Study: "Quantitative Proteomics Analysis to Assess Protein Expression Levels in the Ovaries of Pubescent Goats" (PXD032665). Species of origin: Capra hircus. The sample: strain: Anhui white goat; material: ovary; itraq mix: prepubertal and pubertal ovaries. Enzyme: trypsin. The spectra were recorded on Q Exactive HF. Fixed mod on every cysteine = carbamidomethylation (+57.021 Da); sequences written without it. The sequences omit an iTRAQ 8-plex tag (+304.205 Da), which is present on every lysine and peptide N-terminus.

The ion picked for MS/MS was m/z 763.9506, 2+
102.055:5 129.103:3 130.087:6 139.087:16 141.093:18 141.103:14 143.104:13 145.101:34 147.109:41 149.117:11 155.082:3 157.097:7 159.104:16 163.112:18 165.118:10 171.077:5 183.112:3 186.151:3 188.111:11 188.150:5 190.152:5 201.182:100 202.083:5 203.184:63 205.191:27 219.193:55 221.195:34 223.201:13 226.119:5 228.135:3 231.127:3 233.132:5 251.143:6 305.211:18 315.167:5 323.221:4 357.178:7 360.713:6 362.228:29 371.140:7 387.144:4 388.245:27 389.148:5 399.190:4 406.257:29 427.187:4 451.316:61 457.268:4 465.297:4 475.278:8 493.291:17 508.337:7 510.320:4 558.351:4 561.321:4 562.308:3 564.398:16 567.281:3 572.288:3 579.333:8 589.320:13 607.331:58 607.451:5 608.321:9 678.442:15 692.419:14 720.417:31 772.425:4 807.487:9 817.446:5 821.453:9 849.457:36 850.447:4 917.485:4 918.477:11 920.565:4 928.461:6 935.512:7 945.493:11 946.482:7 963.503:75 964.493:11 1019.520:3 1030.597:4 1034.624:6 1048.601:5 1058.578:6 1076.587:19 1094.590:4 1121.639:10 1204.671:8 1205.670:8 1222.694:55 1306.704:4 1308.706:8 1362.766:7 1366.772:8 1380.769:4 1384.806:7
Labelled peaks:
mz,ion
451.316,y1 +K
564.398,y2 +I
678.442,y3 +N
807.487,y4 +E
920.565,y5 +L
1034.624,y6 +N
1121.639,y7 +S
561.321,y7++
406.257,b1 +T
493.291,b2 +S
607.331,b3 +N
720.417,b4 +L
849.457,b5 +E
963.503,b6 +N
1076.587,b7 +I
475.278,b2-H2O
589.320,b3-H2O
945.493,b6-H2O
946.482,b6-NH3
1058.578,b7-H2O
465.297,a2
579.333,a3
692.419,a4
935.512,a6
315.167,int SNL
102.055,imm E
305.211,tag ion
Plausible peptides:
1. TSNLENIK (0.99)
Molecular formula: C52[13C]14H115N17[15N]2O21; Theoretical neutral mass: 1525.8925 Da; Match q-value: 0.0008; Precursor neutral mass: 1525.887 Da; Residues the ladder does not order: none